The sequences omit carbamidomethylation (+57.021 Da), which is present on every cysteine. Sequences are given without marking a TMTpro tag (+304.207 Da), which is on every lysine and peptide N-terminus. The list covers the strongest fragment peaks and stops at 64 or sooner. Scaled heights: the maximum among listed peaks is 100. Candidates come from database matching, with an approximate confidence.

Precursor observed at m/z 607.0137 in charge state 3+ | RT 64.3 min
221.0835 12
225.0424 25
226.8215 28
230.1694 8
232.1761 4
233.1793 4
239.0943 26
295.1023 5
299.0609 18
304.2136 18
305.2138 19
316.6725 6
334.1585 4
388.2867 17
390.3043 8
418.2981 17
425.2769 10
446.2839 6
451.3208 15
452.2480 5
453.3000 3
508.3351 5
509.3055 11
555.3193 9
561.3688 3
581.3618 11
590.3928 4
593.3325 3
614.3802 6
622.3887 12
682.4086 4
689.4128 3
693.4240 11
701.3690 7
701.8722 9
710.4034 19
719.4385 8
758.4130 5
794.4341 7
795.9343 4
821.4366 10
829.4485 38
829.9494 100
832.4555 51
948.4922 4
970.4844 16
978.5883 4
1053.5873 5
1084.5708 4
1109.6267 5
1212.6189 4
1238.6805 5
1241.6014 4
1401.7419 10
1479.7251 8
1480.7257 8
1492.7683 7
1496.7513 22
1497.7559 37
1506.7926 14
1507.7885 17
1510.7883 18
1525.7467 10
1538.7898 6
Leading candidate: LYEMEIEKR
Probability: 0.99
PTMs: only the fixed ones; Formula: C69[13C]14H137N15[15N]4O23S; Monoisotopic mass: 1818.0207 Da; Explained intensity: 23%
What each peak is: y2++ 304.2136; tag ion 305.2138; a1 390.3043; b1 418.2981; y4++ 425.2769; y6++ 555.3193; b2 581.3618; y2-NH3 590.3928; a3 682.4086; y8++ 701.3690; y8++ isotope 701.8722; b3 710.4034; y3-NH3 719.4385; b5 970.4844; y5 978.5883; y6 1109.6267; b7 1212.6189; y7 1238.6805; y8 1401.7419

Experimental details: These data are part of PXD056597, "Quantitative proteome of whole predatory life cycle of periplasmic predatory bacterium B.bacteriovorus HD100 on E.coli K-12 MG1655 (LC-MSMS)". Sample from Bdellovibrio bacteriovorus HD100. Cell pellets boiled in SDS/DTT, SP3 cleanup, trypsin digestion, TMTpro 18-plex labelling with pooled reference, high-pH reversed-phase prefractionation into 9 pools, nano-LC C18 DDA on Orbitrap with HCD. Sample conditions: strain: HD100 and K-12 MG1655; material: cell pellet; genotype: wild type; medium: Ca/HEPES buffer. Proteins were digested with trypsin. Instrument of acquisition: Orbitrap Fusion Lumos.